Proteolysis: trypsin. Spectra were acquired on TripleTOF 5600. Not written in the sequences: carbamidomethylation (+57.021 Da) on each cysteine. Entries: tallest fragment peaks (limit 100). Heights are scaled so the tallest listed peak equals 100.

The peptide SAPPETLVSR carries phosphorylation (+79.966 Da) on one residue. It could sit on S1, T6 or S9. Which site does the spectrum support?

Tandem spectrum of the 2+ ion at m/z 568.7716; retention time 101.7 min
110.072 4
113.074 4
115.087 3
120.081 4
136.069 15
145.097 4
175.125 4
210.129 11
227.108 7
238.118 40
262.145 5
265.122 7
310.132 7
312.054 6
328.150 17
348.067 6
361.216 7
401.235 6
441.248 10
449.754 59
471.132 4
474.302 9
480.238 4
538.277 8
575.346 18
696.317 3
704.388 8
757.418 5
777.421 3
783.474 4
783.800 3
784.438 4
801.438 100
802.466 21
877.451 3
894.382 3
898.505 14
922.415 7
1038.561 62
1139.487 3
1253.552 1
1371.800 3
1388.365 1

S[+79.9663]APPETLVSR, modified at S1. The site that agrees with y8++ at 449.754, y5 at 575.346 and y7 at 801.438 is S1 and not T6. S1, not S9, is consistent with y8++ at 449.754, y5 at 575.346 and y7 at 801.438.

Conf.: very strong
Assigned peaks: b3-H3PO4 (238.12), int PET (328.15), y3 (361.22), y7++ (401.24), y8-NH3++ (441.25), y8++ (449.75), y4 (474.30), y5 (575.35), y6 (704.39), b8-H3PO4 (777.42), y7 (801.44), y8 (898.51)